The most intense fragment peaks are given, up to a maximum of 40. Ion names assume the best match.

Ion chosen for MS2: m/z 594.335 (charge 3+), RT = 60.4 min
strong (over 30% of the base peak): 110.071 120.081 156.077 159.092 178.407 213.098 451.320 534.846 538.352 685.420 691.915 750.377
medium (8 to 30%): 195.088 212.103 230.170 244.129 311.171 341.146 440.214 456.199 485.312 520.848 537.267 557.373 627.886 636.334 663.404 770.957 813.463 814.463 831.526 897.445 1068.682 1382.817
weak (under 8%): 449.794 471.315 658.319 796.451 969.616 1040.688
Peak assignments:
156.077 → y1
213.098 → y2
456.199 → y4
449.794 → b5^2+
969.616 → b6
485.312 → b6^2+
1068.682 → b7
534.846 → b7^2+
627.886 → b8^2+
663.404 → b9^2+
1382.817 → b10
691.915 → b10^2+
813.463 → b12^2+
195.088 → y2-18
557.373 → b2-17
1040.688 → a7
110.071 → imm. H
159.092 → imm. W
Proposed peptides:
  (tmtpro)-RIPVQAVWAGWGH (high)
Chemical formula: C78[13C]7H126N22[15N]2O18; Bond coverage: 8 of 12; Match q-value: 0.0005; Stretches of unproven order: R1-Q5

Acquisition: The sample material stems from Homo sapiens. Sample details: strain: HCT116; material: cell lysate; extract: soluble fraction after 48-58 °C heat gradient; multiplexed treatments: water control, O-acetyl-ADP-ribose, ADP-ribose, nicotinamide, NAD, AMP (1 mM each). Peptides were produced with trypsin as the protease. The instrument was Orbitrap Fusion Lumos, and the fragmentation method was HCD.